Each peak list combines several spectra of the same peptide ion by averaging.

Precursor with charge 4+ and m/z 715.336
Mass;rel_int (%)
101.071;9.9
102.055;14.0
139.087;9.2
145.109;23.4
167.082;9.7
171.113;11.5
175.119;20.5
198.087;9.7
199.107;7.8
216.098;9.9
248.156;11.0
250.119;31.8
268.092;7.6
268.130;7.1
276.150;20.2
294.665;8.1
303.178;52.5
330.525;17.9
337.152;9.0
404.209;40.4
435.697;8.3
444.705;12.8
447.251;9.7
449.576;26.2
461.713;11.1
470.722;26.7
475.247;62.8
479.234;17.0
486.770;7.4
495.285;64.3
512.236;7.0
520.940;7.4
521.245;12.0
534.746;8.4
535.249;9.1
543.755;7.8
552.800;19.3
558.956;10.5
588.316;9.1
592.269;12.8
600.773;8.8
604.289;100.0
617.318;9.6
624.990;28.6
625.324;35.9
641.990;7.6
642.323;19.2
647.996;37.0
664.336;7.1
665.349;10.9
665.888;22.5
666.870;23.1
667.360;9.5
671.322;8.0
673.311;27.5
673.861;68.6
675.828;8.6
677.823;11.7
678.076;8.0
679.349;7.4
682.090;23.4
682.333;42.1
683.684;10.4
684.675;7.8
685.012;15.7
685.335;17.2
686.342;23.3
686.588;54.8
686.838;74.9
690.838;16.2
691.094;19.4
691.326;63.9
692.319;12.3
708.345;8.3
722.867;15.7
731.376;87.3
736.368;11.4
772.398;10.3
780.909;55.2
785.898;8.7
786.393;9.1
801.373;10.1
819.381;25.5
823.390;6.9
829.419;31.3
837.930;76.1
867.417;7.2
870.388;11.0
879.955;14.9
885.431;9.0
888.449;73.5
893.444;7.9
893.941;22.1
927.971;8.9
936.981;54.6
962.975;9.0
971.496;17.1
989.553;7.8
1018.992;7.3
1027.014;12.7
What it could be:
#1 [iTRAQ4plex]-MQAESQS[Phospho]PTNVDLEDK[iTRAQ4plex]EREQR	confident
Modifications: an iTRAQ 4-plex tag on the N-terminus, phosphorylation on S7 and an iTRAQ 4-plex tag on K16
Chemical formula: C107[13C]6H189N34[15N]2O46PS
Share of listed intensity explained: 63%
Fragment assignments:
imm. Q 101.07
imm. E 102.06
cleaved tag 145.11
int PT-CO 171.11
y1 175.12
int SQ-H2O 198.09
int PT 199.11
int SQ 216.10
a1 248.16
b1 276.15
y4²⁺ 294.67
y2 303.18
y6³⁺ 330.53
b2 404.21
a3 447.25
y9³⁺ 449.58
b3 475.25
y6-NH3²⁺ 486.77
y6²⁺ 495.29
y11³⁺ 520.94
y7²⁺ 552.80
y12³⁺ 558.96
y4 588.32
b4 604.29
y8²⁺ 617.32
y14³⁺ 624.99
y14³⁺+i 625.32
y9-NH3²⁺ 665.35
b5-H2O 673.31
y9²⁺ 673.86
parent-H3PO4⁴⁺ 690.84
parent-H3PO4⁴⁺+i 691.09
b5 691.33
b5+i 692.32
y10-NH3²⁺ 722.87
y10²⁺ 731.38
y11-NH3²⁺ 772.40
y11²⁺ 780.91
b6-H2O 801.37
b6 819.38
y12-NH3²⁺ 829.42
y12²⁺ 837.93
y13²⁺ 888.45
y14-H2O²⁺ 927.97
y14²⁺ 936.98
y15-H3PO4²⁺ 971.50
y6 989.55

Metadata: Sampled organism(s): Mus musculus. The fragments were produced by HCD.